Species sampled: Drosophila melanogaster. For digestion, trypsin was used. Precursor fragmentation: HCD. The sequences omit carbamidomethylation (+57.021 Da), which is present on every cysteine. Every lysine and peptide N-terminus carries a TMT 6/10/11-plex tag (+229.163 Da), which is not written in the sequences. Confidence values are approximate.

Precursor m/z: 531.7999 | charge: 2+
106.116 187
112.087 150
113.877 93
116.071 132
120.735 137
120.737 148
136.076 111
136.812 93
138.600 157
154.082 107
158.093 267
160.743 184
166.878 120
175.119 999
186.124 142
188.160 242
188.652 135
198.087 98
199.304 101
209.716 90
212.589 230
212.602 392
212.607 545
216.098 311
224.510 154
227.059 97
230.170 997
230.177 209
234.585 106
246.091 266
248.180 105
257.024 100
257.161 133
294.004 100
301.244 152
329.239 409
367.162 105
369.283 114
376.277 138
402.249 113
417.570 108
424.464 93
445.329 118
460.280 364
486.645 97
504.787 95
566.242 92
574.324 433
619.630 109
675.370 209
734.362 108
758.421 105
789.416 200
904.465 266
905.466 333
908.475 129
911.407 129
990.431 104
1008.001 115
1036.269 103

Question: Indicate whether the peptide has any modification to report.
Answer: No, nothing to report.

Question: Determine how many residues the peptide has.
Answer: The peptide has 7 residues.

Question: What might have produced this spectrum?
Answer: VMNTNVR [98%]

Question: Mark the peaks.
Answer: y1 175.119; y6 734.362; b1 329.239; b2 460.280; b3 574.324; b4 675.370; b5 789.416; y1-NH3 158.093; y2-NH3 257.161; a1 301.244; immonium R-NH3 112.087; cleaved tag 230.170

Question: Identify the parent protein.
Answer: RE01652p (Dmel\CG12171, Q9VNF3), residues 111 to 117.